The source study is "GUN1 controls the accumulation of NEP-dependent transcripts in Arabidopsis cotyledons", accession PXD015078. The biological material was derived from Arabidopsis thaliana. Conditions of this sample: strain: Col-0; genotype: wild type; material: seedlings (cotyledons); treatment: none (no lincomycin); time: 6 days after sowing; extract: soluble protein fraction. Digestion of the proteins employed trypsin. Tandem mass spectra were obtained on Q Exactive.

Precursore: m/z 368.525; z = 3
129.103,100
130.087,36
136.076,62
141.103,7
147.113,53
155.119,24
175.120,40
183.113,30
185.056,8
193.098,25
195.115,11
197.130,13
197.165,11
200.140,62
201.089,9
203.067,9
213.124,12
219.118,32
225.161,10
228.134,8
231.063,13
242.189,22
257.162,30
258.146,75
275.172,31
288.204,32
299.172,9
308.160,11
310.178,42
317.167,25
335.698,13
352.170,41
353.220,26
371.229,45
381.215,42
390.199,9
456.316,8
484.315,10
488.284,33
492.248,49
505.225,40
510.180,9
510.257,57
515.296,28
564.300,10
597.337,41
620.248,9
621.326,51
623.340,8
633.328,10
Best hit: KLEIDDDQK
Estimated probability: 99%
Modifications: none
Molecular formula: C46H78N12O19
Monoisotopic mass: 1102.5506 Da
Share of listed intensity explained: 36%
Backbone bonds with an ion: 7 of 8
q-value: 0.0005
Neutral mass: 1102.553 Da
Order not shown by the fragments: K1-L2
Ion assignments: 147.113 [y1+], 275.172 [y2+], 390.199 [y3+], 505.225 [y4+], 620.248 [y5+], 242.189 [b2+], 371.229 [b3+], 484.315 [b4+], 129.103 [y1-H2O+], 130.087 [y1-NH3+], 257.162 [y2-H2O+], 258.146 [y2-NH3+], 225.161 [b2-NH3+], 353.220 [b3-H2O+], 456.316 [a4+]